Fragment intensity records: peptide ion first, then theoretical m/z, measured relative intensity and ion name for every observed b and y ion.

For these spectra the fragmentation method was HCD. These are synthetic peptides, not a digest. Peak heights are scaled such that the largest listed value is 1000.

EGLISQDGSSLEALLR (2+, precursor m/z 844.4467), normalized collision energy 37
-----
175.119, 280 [y1]
187.071, 740 [b2]
288.203, 110 [y2]
300.155, 680 [b3]
401.287, 100 [y3]
413.239, 30 [b4]
472.324, 350 [y4]
500.271, 10 [b5]
601.367, 160 [y5]
714.451, 100 [y6]
801.483, 210 [y7]
888.515, 120 [y8]
945.536, 820 [y9]
1060.563, 530 [y10]
1188.622, 260 [y11]
1275.654, 1000 [y12]
1388.738, 110 [y13]
-----

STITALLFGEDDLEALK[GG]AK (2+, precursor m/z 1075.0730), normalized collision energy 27
-----
147.113, 20 [y1]
218.150, 80 [y2]
302.171, 20 [b3]
403.219, 60 [b4]
460.288, 200 [y3]
474.256, 180 [b5]
573.372, 80 [y4]
587.340, 330 [b6]
644.409, 140 [y5]
700.424, 180 [b7]
725.365, 30 [y12^2]
773.452, 100 [y6]
781.907, 40 [y13^2]
838.449, 40 [y14^2]
847.492, 50 [b8]
873.967, 40 [y15^2]
886.536, 90 [y7]
904.514, 40 [b9]
924.491, 50 [y16^2]
981.033, 30 [y17^2]
1001.563, 80 [y8]
1033.556, 30 [b10]
1116.589, 130 [y9]
1245.632, 150 [y10]
1302.654, 1000 [y11]
1449.722, 830 [y12]
1562.806, 440 [y13]
1675.890, 120 [y14]
1746.927, 30 [y15]
1847.975, 20 [y16]
-----

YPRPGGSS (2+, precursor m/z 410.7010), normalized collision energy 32
-----
106.050, 190 [y1]
193.082, 60 [y2]
329.169, 140 [y7^2]
404.178, 160 [y5]
417.224, 60 [b3]
560.279, 170 [y6]
571.299, 30 [b5]
628.320, 170 [b6]
657.331, 1000 [y7]
715.352, 60 [b7]
-----

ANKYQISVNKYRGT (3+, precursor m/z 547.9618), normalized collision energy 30
-----
186.087, 143 [b2]
303.156, 41 [b5^2]
312.677, 61 [y5^2]
314.182, 41 [b3]
333.188, 61 [y3]
369.698, 184 [y6^2]
403.214, 61 [b7^2]
419.233, 102 [y7^2]
462.749, 204 [y8^2]
477.246, 82 [b4]
496.251, 367 [y4]
519.291, 184 [y9^2]
583.320, 265 [y10^2]
605.304, 143 [b5]
624.346, 204 [y5]
664.852, 1000 [y11^2]
718.388, 61 [b6]
728.899, 592 [y12^2]
738.389, 490 [y6]
785.920, 82 [y13^2]
805.420, 82 [b7]
837.458, 122 [y7]
924.490, 204 [y8]
1037.574, 102 [y9]
1165.632, 20 [y10]
-----

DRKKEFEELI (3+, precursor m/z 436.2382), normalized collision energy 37
-----
132.102, 1000 [y1]
245.186, 70 [y2]
264.666, 40 [b4^2]
272.135, 130 [b2]
329.188, 60 [b5^2]
400.230, 110 [b3]
402.722, 190 [b6^2]
454.242, 20 [y7^2]
467.243, 300 [b7^2]
528.325, 140 [b4]
531.764, 430 [b8^2]
588.306, 100 [b9^2]
657.368, 160 [b5]
804.436, 90 [b6]
933.479, 110 [b7]
1062.521, 80 [b8]
-----

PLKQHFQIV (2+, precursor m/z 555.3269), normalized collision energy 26
-----
118.086, 30 [y1]
211.144, 110 [b2]
231.170, 170 [y2]
339.239, 50 [b3]
359.229, 30 [y3]
376.216, 30 [b6^2]
440.245, 570 [b7^2]
450.259, 40 [y7^2]
467.298, 30 [b4]
496.787, 1000 [b8^2]
506.297, 50 [y4]
506.801, 50 [y8^2]
604.357, 110 [b5]
643.356, 30 [y5]
751.425, 100 [b6]
771.415, 30 [y6]
879.484, 140 [b7]
899.510, 240 [y7]
1012.594, 70 [y8]
-----

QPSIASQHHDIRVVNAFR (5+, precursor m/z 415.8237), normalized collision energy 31
-----
175.119, 160 [y1]
322.187, 90 [y2]
393.224, 50 [y3]
409.563, 50 [y10^3]
426.235, 20 [b4]
431.256, 20 [y7^2]
455.250, 120 [y11^3]
487.798, 1000 [y8^2]
507.267, 60 [y4]
526.946, 130 [y13^3]
545.312, 150 [y9^2]
550.625, 140 [y14^3]
606.336, 50 [y5]
613.841, 330 [y10^2]
682.371, 250 [y11^2]
705.404, 50 [y6]
746.400, 20 [y12^2]
789.916, 30 [y13^2]
825.435, 30 [y14^2]
-----

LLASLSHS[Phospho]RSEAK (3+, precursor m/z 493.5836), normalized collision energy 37
-----
147.113, 1000 [y1]
218.150, 890 [y2]
227.175, 800 [b2]
434.225, 240 [y4]
590.326, 230 [y5]
626.788, 180 [y11^2]
631.300, 90 [b11^2]
757.324, 70 [y6]
889.418, 310 [b8]
-----